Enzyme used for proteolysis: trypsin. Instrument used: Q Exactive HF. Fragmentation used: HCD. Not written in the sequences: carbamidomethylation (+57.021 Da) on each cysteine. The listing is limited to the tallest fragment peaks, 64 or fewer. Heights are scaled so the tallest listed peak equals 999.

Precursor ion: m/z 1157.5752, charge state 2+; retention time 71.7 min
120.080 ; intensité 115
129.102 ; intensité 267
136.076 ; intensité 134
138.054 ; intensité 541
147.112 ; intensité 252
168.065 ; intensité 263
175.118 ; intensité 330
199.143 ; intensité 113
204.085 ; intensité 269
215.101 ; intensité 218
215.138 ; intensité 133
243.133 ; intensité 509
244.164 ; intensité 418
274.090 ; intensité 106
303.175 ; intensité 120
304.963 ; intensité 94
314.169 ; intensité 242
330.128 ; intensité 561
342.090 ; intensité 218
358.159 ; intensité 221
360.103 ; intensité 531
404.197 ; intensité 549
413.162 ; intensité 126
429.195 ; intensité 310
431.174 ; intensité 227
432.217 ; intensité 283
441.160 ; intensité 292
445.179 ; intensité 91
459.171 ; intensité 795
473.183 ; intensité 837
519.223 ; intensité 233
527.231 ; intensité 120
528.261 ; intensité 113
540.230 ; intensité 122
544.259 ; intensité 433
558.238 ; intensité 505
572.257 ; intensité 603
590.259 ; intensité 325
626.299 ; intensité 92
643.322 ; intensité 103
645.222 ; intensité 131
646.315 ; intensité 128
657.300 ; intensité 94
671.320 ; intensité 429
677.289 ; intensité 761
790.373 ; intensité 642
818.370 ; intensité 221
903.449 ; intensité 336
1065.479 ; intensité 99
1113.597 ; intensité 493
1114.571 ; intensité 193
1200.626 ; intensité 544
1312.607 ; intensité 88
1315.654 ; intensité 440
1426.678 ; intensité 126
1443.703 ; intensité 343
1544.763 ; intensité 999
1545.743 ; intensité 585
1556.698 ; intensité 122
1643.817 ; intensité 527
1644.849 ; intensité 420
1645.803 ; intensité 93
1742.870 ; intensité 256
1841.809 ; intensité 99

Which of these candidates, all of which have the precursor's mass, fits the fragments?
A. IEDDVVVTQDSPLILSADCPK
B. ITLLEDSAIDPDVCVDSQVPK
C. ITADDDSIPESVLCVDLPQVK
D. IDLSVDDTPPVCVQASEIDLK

The answer is A. The counts of b and y ions that match are 20 for A, 3 for B, 2 for C and 3 for D.

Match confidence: very strong
Matched peaks: y1 (147.112), y2 (244.164), y3 (404.197), y4 (519.223), y5 (590.259), y6 (677.289), y7 (790.373), y8 (903.449), y10 (1113.597), y11 (1200.626), y12 (1315.654), y13 (1443.703), y14 (1544.763), y15 (1643.817), y16 (1742.870), b2 (243.133), b3 (358.159), b4 (473.183), b5 (572.257), b6 (671.320), y1-H2O (129.102), y13-NH3 (1426.678), a2 (215.138), a5 (544.259), int. VV (199.143), int. DV (215.101), int. DVV (314.169), int. DDV (330.128), int. EDD-H2O (342.090), int. EDD (360.103), int. DDVV (429.195), int. EDDV (459.171)